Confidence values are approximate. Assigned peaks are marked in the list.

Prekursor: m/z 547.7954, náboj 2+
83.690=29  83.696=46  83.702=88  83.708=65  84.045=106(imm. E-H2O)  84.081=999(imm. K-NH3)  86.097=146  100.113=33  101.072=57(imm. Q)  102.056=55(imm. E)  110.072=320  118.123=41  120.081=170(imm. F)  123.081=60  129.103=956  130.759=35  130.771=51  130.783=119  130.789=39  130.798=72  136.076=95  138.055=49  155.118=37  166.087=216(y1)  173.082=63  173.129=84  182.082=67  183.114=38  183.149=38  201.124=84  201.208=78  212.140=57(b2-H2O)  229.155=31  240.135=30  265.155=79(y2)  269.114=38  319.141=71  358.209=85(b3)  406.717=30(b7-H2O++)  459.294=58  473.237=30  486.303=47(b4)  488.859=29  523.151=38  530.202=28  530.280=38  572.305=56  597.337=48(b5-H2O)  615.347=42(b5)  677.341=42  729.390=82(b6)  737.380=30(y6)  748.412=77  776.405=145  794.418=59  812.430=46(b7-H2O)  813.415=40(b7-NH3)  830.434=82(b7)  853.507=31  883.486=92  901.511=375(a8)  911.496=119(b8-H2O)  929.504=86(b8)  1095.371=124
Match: KTQKENTVF [almost certain]
Error: -0.5 ppm | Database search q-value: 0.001 | Organism: Homo sapiens | Precursor neutral mass: 1093.576 Da | Order not fixed by the main ion series: K1-Q3

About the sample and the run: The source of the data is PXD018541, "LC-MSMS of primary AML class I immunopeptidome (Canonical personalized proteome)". Source organism: Homo sapiens. The sample: material: leukemic blasts; clinical group: acute myeloid leukemia; extract: MHC class I peptides. These are peptides measured without any protease digest. The instrument in this experiment was Q Exactive HF.